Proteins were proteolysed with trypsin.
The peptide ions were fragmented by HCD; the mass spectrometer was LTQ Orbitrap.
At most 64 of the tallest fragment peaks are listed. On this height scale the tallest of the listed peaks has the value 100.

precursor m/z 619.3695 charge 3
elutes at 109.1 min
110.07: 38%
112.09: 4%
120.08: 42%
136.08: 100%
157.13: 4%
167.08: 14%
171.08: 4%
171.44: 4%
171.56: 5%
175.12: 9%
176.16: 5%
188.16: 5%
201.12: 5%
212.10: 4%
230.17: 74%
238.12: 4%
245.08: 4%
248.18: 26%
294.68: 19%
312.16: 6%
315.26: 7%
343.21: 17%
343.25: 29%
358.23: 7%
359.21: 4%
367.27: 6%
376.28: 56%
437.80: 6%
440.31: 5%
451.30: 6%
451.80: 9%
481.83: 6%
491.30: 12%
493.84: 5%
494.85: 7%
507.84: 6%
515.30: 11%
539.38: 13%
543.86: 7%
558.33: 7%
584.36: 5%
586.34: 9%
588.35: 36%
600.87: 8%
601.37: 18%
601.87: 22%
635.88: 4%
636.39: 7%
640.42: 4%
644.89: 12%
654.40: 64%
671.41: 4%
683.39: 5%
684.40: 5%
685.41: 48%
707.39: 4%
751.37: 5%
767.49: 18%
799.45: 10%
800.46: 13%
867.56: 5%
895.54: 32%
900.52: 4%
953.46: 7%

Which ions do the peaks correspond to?
y1 = 376.28, y2 = 491.30, y3 = 588.35, y3^2 = 294.68, y4 = 685.41, y4^2 = 343.21, b1 = 343.25, b2 = 440.31, b3 = 539.38, b4 = 654.40, b5 = 767.49, b6 = 895.54, b4-H2O = 636.39, a1 = 315.26, a6 = 867.56, int(PVD) = 312.16, imm Y = 136.08, intact tag = 230.17

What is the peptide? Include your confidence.
#1 (tmt)-LPVDLQYLPPDK(tmt) 99%

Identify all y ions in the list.
y1, y2, y3 and y4.

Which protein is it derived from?
Protein HGH1 homolog (HGH1, Q9BTY7), residues 266 to 277.